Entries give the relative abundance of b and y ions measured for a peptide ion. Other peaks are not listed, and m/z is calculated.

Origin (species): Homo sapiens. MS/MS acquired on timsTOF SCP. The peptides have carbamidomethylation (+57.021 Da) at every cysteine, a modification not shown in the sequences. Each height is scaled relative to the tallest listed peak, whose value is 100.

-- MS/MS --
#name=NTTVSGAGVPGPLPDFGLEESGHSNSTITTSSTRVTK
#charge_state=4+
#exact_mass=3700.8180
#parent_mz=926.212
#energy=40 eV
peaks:
317.146 70 [b3]
503.246 51 [b5]
560.267 100 [b6]
604.378 49 [y5]
631.305 12 [b7]
688.326 6 [b8]
741.892 19 [y14 2+]
778.442 76 [y7]
787.394 39 [b9]
980.537 49 [y9]
1096.543 58 [y21 2+]
1151.605 6 [b13]
1276.117 65 [y24 2+]

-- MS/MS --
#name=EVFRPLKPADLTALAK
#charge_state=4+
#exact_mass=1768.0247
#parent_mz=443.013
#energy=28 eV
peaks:
331.234 64 [y3]
402.271 42 [y4]
503.319 66 [y5]
577.322 100 [b10 2+]
616.403 53 [y6]
742.425 56 [b6]
802.467 88 [y8]
899.520 89 [y9]

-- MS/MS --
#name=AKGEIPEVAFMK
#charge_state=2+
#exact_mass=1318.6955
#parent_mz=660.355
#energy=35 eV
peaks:
425.222 87 [y3]
496.259 55 [y4]
499.287 83 [b5]
595.327 71 [y5]
821.423 33 [y7]
824.451 100 [b8]
1042.557 73 [b10]
1120.571 37 [y10]

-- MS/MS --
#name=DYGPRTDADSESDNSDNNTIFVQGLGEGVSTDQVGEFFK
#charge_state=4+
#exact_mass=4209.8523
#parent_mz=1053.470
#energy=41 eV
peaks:
441.250 88 [y3]
535.761 100 [y9 2+]
570.292 85 [y4]
604.247 71 [b11 2+]
627.314 73 [y5]
657.322 52 [y12 2+]
721.844 69 [y13 2+]
726.382 40 [y6]
750.354 98 [y14 2+]
805.814 83 [b15 2+]
854.441 25 [y7]
920.349 100 [b17 2+]
948.971 63 [y18 2+]
977.370 48 [b18 2+]
991.412 72 [b9]
1027.894 19 [b19 2+]
1084.436 84 [b20 2+]
1157.970 88 [b21 2+]
1207.504 88 [b22 2+]
1256.616 67 [y11]
1294.518 38 [b12]
1356.586 50 [b25 2+]
1499.701 10 [y14]

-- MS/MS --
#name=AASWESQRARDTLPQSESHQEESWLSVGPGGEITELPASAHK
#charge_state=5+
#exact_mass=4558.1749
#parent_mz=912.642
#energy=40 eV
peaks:
284.172 37 [y2]
362.211 79 [y7 2+]
442.241 75 [y4]
477.256 57 [y9 2+]
513.278 16 [y5]
533.798 56 [y10 2+]
610.331 100 [y6]
626.830 63 [y12 2+]
629.800 97 [b11 2+]
703.867 70 [y14 2+]
723.415 50 [y7]
732.378 53 [y15 2+]
736.866 82 [b13 2+]
781.912 54 [y16 2+]
825.428 79 [y17 2+]
852.457 68 [y8]
881.970 40 [y18 2+]
892.937 77 [b16 2+]
953.505 30 [y9]
1000.975 38 [b18 2+]

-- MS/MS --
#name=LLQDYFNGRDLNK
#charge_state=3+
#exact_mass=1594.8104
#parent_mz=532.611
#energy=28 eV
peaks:
227.175 30 [b2]
261.156 36 [y2]
323.188 55 [y5 2+]
374.240 64 [y3]
408.720 56 [y7 2+]
470.261 39 [b4]
482.254 100 [y8 2+]
563.786 51 [y9 2+]
621.299 52 [y10 2+]
645.368 33 [y5]
668.338 50 [b11 2+]
685.328 53 [y11 2+]
702.389 52 [y6]
741.870 34 [y12 2+]
816.432 18 [y7]
963.501 45 [y8]